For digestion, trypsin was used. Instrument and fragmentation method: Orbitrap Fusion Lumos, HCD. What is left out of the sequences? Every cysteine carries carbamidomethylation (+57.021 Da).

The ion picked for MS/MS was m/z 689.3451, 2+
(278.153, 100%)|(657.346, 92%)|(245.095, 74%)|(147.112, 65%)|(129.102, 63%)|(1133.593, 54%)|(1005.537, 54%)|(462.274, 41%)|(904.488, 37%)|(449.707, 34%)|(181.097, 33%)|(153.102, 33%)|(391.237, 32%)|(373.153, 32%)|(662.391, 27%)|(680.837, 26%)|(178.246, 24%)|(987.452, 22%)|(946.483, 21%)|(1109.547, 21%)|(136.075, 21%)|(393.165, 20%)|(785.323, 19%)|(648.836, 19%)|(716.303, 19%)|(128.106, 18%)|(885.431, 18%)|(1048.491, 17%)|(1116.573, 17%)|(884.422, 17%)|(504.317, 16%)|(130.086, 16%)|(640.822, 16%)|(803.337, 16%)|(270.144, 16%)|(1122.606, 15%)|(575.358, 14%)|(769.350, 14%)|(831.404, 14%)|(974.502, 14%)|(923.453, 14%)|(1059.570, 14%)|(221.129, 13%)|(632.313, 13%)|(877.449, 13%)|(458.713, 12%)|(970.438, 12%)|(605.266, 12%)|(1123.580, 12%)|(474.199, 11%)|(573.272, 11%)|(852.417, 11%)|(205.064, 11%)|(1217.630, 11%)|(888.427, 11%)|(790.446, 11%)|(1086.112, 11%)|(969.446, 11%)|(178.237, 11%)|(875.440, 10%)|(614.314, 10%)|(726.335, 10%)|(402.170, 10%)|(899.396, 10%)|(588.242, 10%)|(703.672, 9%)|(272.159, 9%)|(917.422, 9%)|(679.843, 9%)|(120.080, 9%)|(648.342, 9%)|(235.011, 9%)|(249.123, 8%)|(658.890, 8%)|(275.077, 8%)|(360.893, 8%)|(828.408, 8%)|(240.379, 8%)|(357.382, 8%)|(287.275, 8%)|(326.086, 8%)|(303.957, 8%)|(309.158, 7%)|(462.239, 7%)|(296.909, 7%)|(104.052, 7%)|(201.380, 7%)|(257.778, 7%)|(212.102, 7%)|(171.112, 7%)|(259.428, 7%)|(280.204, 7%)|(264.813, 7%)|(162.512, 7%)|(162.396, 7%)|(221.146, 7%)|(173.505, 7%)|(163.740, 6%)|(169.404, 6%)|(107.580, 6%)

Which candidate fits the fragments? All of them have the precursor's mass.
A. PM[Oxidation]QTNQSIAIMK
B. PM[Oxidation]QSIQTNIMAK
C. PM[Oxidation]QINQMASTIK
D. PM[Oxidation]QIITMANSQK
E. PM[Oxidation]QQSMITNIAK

(A)

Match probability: 95%
Fragment annotation:
* 147.112 = y1
* 278.153 = y2
* 391.237 = y3
* 462.274 = y4
* 575.358 = y5
* 662.391 = y6
* 790.446 = y7
* 904.488 = y8
* 1005.537 = y9
* 1133.593 = y10
* 640.822 = y11(2+)
* 245.095 = b2
* 373.153 = b3
* 474.199 = b4
* 588.242 = b5
* 716.303 = b6
* 803.337 = b7
* 987.452 = b9
* 129.102 = y1-H2O
* 130.086 = y1-NH3
* 1116.573 = y10-NH3
* 632.313 = y11-NH3(2+)
* 181.097 = b2-CH4SO
* 309.158 = b3-CH4SO
* 785.323 = b7-H2O
* 852.417 = b8-CH4SO
* 899.396 = b8-NH3
* 923.453 = b9-CH4SO
* 969.446 = b9-H2O
* 970.438 = b9-NH3
* 657.346 = precursor-CH4SO(2+)
* 680.837 = precursor-NH3(2+)
* 272.159 = int SIA
* 104.052 = Imm-M